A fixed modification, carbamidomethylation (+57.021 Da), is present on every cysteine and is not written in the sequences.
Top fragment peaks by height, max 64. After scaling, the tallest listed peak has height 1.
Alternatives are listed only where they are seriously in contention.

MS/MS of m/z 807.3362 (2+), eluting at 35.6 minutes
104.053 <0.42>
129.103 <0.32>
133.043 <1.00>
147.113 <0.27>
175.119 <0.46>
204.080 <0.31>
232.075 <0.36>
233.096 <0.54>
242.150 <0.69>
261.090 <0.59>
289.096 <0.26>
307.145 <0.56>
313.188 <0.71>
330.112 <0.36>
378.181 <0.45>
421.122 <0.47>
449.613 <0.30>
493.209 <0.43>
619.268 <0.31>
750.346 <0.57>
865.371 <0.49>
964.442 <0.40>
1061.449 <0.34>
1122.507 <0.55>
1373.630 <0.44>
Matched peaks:
147.113	y1 +K
307.145	y2 +C
378.181	y3 +A
493.209	y4 +D
750.346	y7 +GSI
865.371	y8 +D
964.442	y9 +V
1122.507	y11 +GT
261.090	b2 +ME
421.122	b3 +C
129.103	y1-H2O
233.096	a2
204.080	int. CA-CO
232.075	int. CA
289.096	int. CAG
104.053	immonium M
133.043	immonium C(cam)
Possible identities:
* MECAGTVDGSIDACK (99%)
Mods: only the fixed ones
Elemental formula: C62H104N18O26S3
Explained intensity: 69%
Bonds covered: 10 of 14
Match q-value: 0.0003
Organism: Equus caballus
Observed mass: 1612.658 Da
Termini: one end was not made by the enzyme
Stretches of unproven order: M1-E2, G5-T6, G9-I11

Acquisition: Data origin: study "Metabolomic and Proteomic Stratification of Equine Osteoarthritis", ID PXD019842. The analysed material came from Equus caballus. Sample conditions: material: synovial fluid; extract: ProteoMiner depleted. The proteins underwent trypsin digestion. Acquired on Q Exactive.